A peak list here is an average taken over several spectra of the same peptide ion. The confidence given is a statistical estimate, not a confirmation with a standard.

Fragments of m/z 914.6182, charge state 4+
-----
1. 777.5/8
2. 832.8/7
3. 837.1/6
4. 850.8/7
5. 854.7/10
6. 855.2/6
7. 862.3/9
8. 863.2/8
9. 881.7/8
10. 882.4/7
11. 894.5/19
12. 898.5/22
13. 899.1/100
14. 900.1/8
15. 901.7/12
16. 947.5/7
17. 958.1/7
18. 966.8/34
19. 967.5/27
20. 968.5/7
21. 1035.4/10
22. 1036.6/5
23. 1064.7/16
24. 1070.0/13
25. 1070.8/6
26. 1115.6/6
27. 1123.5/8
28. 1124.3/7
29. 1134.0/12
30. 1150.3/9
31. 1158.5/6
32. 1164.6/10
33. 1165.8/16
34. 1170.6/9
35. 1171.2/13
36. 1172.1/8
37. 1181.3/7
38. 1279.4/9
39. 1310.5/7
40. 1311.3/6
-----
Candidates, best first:
1) Q[Gln->pyro-Glu]EAHSEEEEEEEEGHGLPM[Oxidation]SLEDEEEEEKDK	0.90
Modifications: cyclisation to pyroglutamate on Q1 and oxidation on M19
Chemical formula: C147H219N37O70S
Monoisotopic mass: 3654.4435 Da
Explained intensity: 30%
Cleavages seen: 10 of 30
Order taken from the database: Q1-H4, S5-E10, E12-H15, G16-L17, P18-L21, E26-D30
Peak assignments:
777.5  y6
1035.4  y8
1150.3  y9
1279.4  y10
862.3  y14 2+
947.5  y16 2+
1070.0  y27 3+
1181.3  b10
1310.5  b11
881.7  b15 2+
966.8  b17 2+
1170.6  b30 3+
1123.5  b20-H2O 2+
1036.6  y8 iso1
1311.3  b11 iso1

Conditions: The sample derives from Rattus norvegicus. Fragmentation | CID. Low-resolution MS/MS; allow 0.5 m/z on fragment masses.